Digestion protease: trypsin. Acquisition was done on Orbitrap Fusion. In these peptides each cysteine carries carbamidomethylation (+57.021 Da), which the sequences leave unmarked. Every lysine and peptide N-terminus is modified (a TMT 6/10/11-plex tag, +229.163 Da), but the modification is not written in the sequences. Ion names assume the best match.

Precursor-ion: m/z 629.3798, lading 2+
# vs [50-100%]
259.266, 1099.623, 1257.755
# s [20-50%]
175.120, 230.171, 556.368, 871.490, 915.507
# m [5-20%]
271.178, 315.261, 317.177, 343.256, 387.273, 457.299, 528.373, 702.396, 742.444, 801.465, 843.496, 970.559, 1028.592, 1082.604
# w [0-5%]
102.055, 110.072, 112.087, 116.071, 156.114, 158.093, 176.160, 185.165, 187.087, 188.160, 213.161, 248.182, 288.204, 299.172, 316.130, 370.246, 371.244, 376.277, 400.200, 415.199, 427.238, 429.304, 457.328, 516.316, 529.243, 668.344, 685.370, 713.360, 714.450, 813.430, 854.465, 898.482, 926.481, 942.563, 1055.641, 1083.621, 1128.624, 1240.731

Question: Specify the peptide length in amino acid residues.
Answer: Its length is 8 residues.

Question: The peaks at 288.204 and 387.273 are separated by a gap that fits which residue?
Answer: Here the gap is 99.069, a match for valine (V) with its residue mass of 99.068.

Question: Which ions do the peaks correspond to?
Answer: 175.120 = y1 +R; 288.204 = y2 +L; 387.273 = y3 +V; 516.316 = y4 +E; 702.396 = y5 +W; 801.465 = y6 +V; 915.507 = y7 +N; 343.256 = b1 +I; 457.299 = b2 +N; 556.368 = b3 +V; 742.444 = b4 +W; 871.490 = b5 +E; 970.559 = b6 +V; 158.093 = y1-17; 271.178 = y2-17; 370.246 = y3-17; 685.370 = y5-17; 898.482 = y7-17; 854.465 = b5-17; 315.261 = a1; 429.304 = a2; 528.373 = a3; 714.450 = a4; 843.496 = a5; 942.563 = a6; 1257.755 = parent; 185.165 = internal VL-28; 213.161 = internal VL; 316.130 = internal WE; 400.200 = internal NVW; 415.199 = internal VWE; 529.243 = internal NVWE; 102.055 = E immonium; 112.087 = R-17 immonium; 230.171 = intact tag

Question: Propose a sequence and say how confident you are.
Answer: INVWEVLR
Confidence: 99%
Competing matches: none